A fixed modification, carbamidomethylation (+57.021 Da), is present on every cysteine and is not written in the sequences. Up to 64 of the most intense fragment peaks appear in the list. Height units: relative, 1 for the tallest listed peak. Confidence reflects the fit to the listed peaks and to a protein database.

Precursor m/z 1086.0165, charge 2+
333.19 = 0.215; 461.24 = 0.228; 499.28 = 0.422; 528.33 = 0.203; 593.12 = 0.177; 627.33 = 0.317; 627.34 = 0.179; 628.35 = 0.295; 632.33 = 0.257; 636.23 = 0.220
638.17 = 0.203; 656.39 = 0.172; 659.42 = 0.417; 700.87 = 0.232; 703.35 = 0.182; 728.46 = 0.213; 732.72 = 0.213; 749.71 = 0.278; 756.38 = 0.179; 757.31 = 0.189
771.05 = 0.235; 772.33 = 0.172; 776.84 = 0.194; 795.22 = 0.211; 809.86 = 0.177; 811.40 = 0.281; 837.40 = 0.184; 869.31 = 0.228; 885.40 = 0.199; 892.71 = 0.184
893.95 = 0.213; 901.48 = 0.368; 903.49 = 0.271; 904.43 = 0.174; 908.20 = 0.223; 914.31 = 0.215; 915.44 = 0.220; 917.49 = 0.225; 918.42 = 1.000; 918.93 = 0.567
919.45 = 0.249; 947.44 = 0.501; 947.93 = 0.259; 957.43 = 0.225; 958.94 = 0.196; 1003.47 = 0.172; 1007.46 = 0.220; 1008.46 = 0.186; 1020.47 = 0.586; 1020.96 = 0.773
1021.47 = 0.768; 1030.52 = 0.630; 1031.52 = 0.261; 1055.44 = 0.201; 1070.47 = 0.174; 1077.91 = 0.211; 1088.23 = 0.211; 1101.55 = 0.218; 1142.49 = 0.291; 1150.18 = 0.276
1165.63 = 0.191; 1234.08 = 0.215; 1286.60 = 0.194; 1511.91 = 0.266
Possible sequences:
1. VM(ox)AVVDKAAEAGGAEEQYGFL [0.99]
Mods: oxidation on M2
Precursor mass error: -3.1 ppm
Share of listed intensity explained: 31%
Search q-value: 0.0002
Protein match: Microtubule-associated protein 1B (MAP1B, P46821)
Protein positions: 1045-1065
Observed mass: 2170.018 Da
Order not fixed by the main ion series: V1-D6, K7-A9, G12-A14, Y18-G19
Assignments: y4+ 499.28, y5+ 627.33, y6+ 756.38, y15++ 771.05, y7+ 885.40, b9+ 901.48, b18++ or y18-H2O++ 918.42, b19++ 947.44, b20++ 1020.96, b10+ 1030.52, b10+ iso1 1031.52, y10+ 1070.47, b11+ 1101.55, b14+ 1286.60

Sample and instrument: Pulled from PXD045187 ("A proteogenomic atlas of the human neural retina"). Source organism: Homo sapiens. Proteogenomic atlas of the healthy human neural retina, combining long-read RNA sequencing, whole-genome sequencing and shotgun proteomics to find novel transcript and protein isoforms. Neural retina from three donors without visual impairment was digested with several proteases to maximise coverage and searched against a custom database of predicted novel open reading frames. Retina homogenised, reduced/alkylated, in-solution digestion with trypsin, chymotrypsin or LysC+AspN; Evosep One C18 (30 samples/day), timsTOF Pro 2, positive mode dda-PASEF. Sample conditions: material: neural retina; clinical group: healthy (no visual impairment). Proteolysis: chymotrypsin. Measured on timsTOF Pro 2. Low-resolution MS/MS; allow 0.5 m/z on fragment masses.